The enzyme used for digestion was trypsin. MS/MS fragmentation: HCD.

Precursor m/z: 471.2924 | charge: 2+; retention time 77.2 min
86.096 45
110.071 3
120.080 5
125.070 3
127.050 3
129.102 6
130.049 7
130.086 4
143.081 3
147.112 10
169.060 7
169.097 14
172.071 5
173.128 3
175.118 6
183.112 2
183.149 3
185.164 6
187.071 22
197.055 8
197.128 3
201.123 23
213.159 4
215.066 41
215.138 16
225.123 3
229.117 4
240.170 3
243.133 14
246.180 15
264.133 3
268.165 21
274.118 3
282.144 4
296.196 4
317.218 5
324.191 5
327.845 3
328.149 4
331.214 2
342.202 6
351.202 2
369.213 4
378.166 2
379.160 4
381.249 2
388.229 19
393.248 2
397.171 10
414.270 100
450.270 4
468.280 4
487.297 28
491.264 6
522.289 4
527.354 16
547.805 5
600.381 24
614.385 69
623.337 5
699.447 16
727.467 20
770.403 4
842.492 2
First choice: ELVIVGGVR
ID confidence: 0.99
Modified residues: none
Molecular formula: C42H76N12O12
Calculated mass: 940.5706 Da
Mass error: -0.3 ppm
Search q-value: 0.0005
Measured neutral mass: 940.570 Da
Residues whose order the peaks leave open: E1-L2, G6-V8
Peak identities: {"86.096": "immonium L/I", "487.297": "y5", "600.381": "y6", "388.229": "y4", "699.447": "y7", "215.138": "a2", "243.133": "b2", "175.118": "y1", "342.202": "b3", "324.191": "b3-H2O", "225.123": "b2-H2O"}